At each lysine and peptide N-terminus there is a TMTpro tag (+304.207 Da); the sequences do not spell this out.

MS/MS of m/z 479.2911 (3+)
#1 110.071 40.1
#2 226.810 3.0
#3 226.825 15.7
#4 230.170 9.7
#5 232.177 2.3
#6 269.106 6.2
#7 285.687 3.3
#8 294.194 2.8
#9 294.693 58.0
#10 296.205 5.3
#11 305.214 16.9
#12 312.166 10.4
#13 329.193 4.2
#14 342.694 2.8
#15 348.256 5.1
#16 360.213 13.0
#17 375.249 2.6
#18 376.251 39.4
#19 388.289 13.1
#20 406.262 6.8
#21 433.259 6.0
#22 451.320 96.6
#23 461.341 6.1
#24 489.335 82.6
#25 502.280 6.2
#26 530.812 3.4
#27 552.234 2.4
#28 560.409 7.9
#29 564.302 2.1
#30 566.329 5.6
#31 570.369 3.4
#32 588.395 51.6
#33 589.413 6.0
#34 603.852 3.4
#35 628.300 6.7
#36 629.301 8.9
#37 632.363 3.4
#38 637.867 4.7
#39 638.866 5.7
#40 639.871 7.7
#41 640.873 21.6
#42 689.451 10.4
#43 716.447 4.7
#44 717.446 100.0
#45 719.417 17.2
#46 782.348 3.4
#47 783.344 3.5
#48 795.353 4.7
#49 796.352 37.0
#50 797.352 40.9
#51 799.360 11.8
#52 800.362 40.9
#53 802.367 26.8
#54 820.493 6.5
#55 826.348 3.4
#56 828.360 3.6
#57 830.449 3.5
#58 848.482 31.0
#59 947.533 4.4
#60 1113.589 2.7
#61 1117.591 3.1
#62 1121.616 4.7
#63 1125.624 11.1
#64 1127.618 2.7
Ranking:
- ALVEMHK - 99%
Modified residues: only the fixed ones
Calculated monoisotopic mass: 1434.8514 Da
Precursor error: +0.0 ppm
Explained intensity: 56%
Bond coverage: 5 of 6
Neutral mass: 1434.851 Da
Stretches of unproven order: V3-E4
Peaks accounted for:
#1 110.071 40.1 (H immonium)
#2 226.810 3.0 (unassigned)
#3 226.825 15.7 (unassigned)
#4 230.170 9.7 (unassigned)
#5 232.177 2.3 (unassigned)
#6 269.106 6.2 (internal-MH)
#7 285.687 3.3 (unassigned)
#8 294.194 2.8 (unassigned)
#9 294.693 58.0 (y2 2+)
#10 296.205 5.3 (unassigned)
#11 305.214 16.9 (whole tag)
#12 312.166 10.4 (unassigned)
#13 329.193 4.2 (unassigned)
#14 342.694 2.8 (unassigned)
#15 348.256 5.1 (a1)
#16 360.213 13.0 (y3 2+)
#17 375.249 2.6 (unassigned)
#18 376.251 39.4 (b1)
#19 388.289 13.1 (unassigned)
#20 406.262 6.8 (unassigned)
#21 433.259 6.0 (unassigned)
#22 451.320 96.6 (y1)
#23 461.341 6.1 (a2)
#24 489.335 82.6 (b2)
#25 502.280 6.2 (unassigned)
#26 530.812 3.4 (y6 2+)
#27 552.234 2.4 (unassigned)
#28 560.409 7.9 (a3)
#29 564.302 2.1 (unassigned)
#30 566.329 5.6 (unassigned)
#31 570.369 3.4 (y2-H2O)
#32 588.395 51.6 (unassigned)
#33 589.413 6.0 (unassigned)
#34 603.852 3.4 (unassigned)
#35 628.300 6.7 (unassigned)
#36 629.301 8.9 (unassigned)
#37 632.363 3.4 (unassigned)
#38 637.867 4.7 (unassigned)
#39 638.866 5.7 (unassigned)
#40 639.871 7.7 (unassigned)
#41 640.873 21.6 (unassigned)
#42 689.451 10.4 (a4)
#43 716.447 4.7 (unassigned)
#44 717.446 100.0 (b4)
#45 719.417 17.2 (y3)
#46 782.348 3.4 (unassigned)
#47 783.344 3.5 (unassigned)
#48 795.353 4.7 (unassigned)
#49 796.352 37.0 (unassigned)
#50 797.352 40.9 (unassigned)
#51 799.360 11.8 (unassigned)
#52 800.362 40.9 (unassigned)
#53 802.367 26.8 (unassigned)
#54 820.493 6.5 (a5)
#55 826.348 3.4 (unassigned)
#56 828.360 3.6 (unassigned)
#57 830.449 3.5 (y4-H2O)
#58 848.482 31.0 (b5)
#59 947.533 4.4 (y5)
#60 1113.589 2.7 (unassigned)
#61 1117.591 3.1 (unassigned)
#62 1121.616 4.7 (unassigned)
#63 1125.624 11.1 (unassigned)
#64 1127.618 2.7 (unassigned)

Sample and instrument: Protease used: trypsin. The instrument was Orbitrap Fusion Lumos.